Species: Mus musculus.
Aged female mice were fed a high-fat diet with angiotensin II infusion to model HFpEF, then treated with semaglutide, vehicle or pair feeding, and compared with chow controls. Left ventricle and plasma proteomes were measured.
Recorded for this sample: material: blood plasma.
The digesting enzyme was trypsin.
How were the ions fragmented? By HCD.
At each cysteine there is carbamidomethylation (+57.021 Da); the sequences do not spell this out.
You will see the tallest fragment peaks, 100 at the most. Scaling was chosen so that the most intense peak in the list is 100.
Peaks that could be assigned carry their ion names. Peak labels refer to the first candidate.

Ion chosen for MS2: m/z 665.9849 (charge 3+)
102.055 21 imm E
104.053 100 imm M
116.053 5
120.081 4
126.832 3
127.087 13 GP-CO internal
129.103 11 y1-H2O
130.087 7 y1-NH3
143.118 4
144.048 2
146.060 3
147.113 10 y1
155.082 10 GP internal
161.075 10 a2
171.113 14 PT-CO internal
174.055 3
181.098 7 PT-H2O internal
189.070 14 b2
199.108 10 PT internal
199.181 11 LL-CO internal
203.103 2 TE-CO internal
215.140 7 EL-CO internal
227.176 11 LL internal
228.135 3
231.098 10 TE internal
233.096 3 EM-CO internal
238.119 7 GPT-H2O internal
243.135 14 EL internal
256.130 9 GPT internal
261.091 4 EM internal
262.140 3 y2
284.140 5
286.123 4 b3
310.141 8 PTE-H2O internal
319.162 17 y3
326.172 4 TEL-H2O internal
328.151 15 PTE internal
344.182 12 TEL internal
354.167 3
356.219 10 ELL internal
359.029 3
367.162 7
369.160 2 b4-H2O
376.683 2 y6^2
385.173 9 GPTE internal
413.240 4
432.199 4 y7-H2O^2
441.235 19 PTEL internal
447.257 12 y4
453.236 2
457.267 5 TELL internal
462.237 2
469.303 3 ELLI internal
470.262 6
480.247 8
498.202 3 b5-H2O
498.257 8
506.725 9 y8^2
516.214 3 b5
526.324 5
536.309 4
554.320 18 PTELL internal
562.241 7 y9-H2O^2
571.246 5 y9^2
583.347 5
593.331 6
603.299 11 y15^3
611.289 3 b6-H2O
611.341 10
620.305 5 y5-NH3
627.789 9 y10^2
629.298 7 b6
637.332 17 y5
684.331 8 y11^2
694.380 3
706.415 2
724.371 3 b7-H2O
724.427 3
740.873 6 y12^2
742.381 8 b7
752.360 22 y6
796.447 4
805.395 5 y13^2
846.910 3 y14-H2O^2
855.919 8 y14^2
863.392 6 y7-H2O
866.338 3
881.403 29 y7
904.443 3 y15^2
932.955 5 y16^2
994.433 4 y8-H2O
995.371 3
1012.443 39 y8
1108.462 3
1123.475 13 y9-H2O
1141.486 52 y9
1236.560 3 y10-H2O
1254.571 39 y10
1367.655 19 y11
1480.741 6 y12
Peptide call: MGPTELLIEMEDW[Trp->Kynurenin]KGDK
How sure: probable
Next best: n/a
PTMs: oxidation to kynurenine on W13 | Chemical formula: C86H138N20O30S2 | Theoretical neutral mass: 1994.9329 Da | Precursor error: -0.0 ppm | Matched intensity: 86% | Bonds covered: 16 of 16 | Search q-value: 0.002 | Order taken from the database: none